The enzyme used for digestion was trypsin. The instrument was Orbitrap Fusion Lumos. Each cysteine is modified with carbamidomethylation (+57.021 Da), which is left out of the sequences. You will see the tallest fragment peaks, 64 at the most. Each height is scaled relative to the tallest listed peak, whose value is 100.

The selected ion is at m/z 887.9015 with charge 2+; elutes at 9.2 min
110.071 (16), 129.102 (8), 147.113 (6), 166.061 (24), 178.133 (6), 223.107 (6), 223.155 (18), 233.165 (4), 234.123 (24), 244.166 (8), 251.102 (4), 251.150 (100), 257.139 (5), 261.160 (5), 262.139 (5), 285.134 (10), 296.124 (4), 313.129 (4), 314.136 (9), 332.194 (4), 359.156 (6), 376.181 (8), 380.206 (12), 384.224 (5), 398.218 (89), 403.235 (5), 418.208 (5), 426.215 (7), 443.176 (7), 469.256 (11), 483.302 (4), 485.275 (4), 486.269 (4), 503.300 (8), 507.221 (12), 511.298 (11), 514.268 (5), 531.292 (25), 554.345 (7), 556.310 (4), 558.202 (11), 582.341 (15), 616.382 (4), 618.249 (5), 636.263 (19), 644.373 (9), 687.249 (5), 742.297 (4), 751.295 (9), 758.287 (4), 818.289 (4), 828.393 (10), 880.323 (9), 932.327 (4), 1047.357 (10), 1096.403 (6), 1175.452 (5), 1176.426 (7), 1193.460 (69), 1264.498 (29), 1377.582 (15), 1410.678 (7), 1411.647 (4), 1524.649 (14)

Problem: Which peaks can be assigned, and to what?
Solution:
* 147.113 = y1
* 262.139 = y2
* 376.181 = y3
* 507.221 = y4
* 636.263 = y5
* 751.295 = y6
* 1096.403 = y9
* 1193.460 = y10
* 1264.498 = y11
* 1377.582 = y12
* 1524.649 = y13
* 251.150 = b2
* 398.218 = b3
* 511.298 = b4
* 582.341 = b5
* 129.102 = y1-H2O
* 359.156 = y3-NH3
* 618.249 = y5-H2O
* 1175.452 = y10-H2O
* 1176.426 = y10-NH3
* 380.206 = b3-H2O
* 223.155 = a2
* 554.345 = a5
* 233.165 = int FL-CO
* 257.139 = int HF-CO
* 261.160 = int FL
* 285.134 = int HF
* 296.124 = int PSE-H2O
* 314.136 = int PSE
* 332.194 = int FLA
* 443.176 = int PSEE
* 469.256 = int HFLA
* 558.202 = int PSEED
* 687.249 = int PSEEDE
* 110.071 = imm H

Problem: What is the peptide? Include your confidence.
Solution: LHFLAPSEEDEMNDK (confidence 0.99)